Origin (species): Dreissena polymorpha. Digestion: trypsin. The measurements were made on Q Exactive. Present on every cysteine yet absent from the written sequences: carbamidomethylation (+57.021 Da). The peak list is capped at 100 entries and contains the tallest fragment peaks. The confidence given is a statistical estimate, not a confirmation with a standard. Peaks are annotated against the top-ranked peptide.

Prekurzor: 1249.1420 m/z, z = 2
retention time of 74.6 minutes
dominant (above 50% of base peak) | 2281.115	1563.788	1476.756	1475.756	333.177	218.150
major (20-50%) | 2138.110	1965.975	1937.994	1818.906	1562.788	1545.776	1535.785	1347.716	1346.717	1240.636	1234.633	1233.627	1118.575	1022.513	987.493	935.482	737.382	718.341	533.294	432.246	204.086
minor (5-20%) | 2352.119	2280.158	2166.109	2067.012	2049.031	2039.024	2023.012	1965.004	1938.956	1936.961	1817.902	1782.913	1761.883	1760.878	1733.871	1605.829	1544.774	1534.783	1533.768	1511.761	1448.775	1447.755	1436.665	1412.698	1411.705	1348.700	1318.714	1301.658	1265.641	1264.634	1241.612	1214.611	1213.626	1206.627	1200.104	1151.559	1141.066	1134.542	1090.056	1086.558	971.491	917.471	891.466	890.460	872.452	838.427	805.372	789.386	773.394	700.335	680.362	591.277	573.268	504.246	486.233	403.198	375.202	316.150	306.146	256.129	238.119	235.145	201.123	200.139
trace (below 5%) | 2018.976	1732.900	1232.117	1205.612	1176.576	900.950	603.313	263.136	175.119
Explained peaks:
y2-H2O	200.139
y2-NH3	201.123
y2	218.150
a2	235.145
int PTG-H2O	238.119
int PTG	256.129
b2	263.136
int TGF	306.146
y3-NH3	316.150
y3	333.177
int PTGF	403.198
y4	432.246
int PTGFT	504.246
y5	533.294
int PTGFTV	603.313
y6	680.362
y7	737.382
b14-NH3 2+	773.394
y8	838.427
b8	872.452
y16 2+	891.466
b17-NH3 2+	900.950
y9-H2O	917.471
y9	935.482
b9	987.493
y10	1022.513
b10	1086.558
y11-NH3	1134.542
y11	1151.559
b11	1233.627
b11 isotope	1234.633
precursor-NH3 2+	1240.636
y12	1264.634
y12 isotope	1265.641
a12	1318.714
b12	1346.717
b12 isotope	1347.716
y13	1411.705
y13 isotope	1412.698
a13	1447.755
b13	1475.756
b13 isotope	1476.756
a14	1534.783
a14 isotope	1535.785
b14-H2O	1544.774
b14-NH3	1545.776
b14	1562.788
b14 isotope	1563.788
a16	1732.900
b16	1760.878
b17	1817.902
b18	1965.004
b19-NH3	2049.031
Assignment: VYGPGLERDVFLESPTGFTVDAK
Certainty: 90%
Elemental formula: C114H173N27O36 | Calculated monoisotopic mass: 2496.2537 Da | Share of listed intensity explained: 66% | Protein match: Uncharacterized protein (DPMN_118122, A0A9D4JN80) | Residues whose order the peaks leave open: V1-Y2, G3-E7, A22-K23